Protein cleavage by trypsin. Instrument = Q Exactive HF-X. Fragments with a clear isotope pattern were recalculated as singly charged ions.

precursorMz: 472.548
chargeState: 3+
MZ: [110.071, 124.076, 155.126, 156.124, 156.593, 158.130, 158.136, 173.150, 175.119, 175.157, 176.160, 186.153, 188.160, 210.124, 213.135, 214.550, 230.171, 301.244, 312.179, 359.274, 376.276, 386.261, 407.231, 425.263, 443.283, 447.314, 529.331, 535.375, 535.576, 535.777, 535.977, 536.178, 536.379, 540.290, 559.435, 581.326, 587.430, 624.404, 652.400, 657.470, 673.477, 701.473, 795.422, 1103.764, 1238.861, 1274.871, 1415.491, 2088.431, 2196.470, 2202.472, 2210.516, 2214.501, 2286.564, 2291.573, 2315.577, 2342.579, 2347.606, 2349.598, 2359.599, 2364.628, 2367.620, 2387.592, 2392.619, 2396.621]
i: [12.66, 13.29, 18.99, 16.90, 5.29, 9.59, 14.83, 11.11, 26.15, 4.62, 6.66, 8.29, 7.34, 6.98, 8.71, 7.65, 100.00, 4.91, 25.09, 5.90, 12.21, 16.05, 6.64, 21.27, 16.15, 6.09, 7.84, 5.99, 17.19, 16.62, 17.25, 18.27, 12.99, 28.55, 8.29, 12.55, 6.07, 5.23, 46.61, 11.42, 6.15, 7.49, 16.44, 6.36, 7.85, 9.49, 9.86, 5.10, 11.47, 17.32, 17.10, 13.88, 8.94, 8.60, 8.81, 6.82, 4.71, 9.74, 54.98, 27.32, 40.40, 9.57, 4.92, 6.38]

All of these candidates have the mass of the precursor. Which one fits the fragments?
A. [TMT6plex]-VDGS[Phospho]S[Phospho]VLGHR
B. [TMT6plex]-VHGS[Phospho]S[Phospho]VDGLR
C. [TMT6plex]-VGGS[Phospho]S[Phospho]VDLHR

[TMT6plex]-VGGS[Phospho]S[Phospho]VDLHR, option C.

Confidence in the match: 99%
Assignments:
- immonium H, 110.071
- y2^2, 156.593
- y1, 175.119
- y3^2, 213.135
- cleaved tag, 230.171
- a1, 301.244
- y2, 312.179
- b2, 386.261
- y3, 425.263
- b3, 443.283
- y4, 540.290